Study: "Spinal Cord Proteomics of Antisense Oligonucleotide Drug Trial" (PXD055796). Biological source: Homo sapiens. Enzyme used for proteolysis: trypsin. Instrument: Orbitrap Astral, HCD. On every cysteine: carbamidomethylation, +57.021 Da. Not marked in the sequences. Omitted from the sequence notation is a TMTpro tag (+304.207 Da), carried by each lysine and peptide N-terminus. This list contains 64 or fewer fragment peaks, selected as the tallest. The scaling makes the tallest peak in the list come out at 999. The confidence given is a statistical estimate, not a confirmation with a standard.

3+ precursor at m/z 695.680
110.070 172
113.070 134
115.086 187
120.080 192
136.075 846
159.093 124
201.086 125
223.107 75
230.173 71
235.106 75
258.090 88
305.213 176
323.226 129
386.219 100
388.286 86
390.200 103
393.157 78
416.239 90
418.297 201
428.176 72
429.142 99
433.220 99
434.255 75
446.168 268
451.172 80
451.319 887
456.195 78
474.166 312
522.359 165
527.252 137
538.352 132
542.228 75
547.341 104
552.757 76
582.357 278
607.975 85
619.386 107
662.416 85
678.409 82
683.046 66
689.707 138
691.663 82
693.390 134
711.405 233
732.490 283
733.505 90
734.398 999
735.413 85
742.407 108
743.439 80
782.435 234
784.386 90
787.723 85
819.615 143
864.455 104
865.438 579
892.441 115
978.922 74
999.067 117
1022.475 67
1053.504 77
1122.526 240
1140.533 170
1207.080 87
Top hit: LSNDMMGSYAEMK - almost certain
Modifications: only the fixed ones | Calculated monoisotopic mass: 2084.0238 Da | Backbone bonds with an ion: 9 of 12 | Taxon: Homo sapiens | Order taken from the database: S2-D4, M6-G7
Peaks accounted for: 136.075: Imm-Y | 201.086: AE internal | 235.106: YA internal | 305.213: whole tag | 418.297: b1 | 451.319: y1 | 582.357: y2 | 693.390: y3-H2O | 711.405: y3 | 734.398: b4 | 782.435: y4 | 865.438: b5 | 1053.504: b7 | 1122.526: b8-H2O | 1140.533: b8